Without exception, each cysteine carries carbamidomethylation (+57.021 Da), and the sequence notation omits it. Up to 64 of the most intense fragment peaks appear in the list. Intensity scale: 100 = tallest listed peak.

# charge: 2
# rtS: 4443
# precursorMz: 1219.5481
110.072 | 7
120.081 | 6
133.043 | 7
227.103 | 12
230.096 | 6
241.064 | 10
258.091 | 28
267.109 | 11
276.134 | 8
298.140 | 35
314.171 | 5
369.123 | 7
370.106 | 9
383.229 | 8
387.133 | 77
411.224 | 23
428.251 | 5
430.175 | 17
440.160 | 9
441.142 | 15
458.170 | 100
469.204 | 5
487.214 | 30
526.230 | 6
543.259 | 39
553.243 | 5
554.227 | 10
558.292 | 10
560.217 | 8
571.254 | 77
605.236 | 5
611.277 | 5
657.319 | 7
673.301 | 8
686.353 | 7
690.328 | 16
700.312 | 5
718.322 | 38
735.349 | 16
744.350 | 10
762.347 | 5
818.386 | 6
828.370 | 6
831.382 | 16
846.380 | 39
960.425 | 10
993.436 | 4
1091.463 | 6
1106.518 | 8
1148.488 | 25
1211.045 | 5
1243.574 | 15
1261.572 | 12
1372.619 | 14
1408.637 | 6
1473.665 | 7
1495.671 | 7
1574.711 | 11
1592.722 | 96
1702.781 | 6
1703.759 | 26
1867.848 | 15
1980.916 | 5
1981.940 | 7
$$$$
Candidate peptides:
- CPEALM[Oxidation]QPSFLGMESSGLHETT (0.70)
- something else (0.30)
Fragment assignments: 110.07: imm(H), 120.08: imm(F), 133.04: a1, 227.10: internal PE, 230.10: a2, 258.09: b2, 267.11: internal HE, 298.14: internal PEA, 314.17: internal EAL, 369.12: b3-H2O, 387.13: b3, 411.22: internal PEAL, 430.18: a4, 440.16: b4-H2O, 458.17: b4, 469.20: y4-H2O, 487.21: y4, 543.26: a5, 553.24: b5-H2O, 571.25: b5, 657.32: y6, 744.35: y7, 831.38: y8, 960.43: y9, 1091.46: y10, 1148.49: y11, 1261.57: y12, 1408.64: y13, 1495.67: y14, 1574.71: y15-H2O, 1592.72: y15, 1702.78: y16-H2O, 1703.76: y16-NH3, 1980.92: y18

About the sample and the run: Digestion of the proteins employed trypsin. The instrument was Q Exactive HF.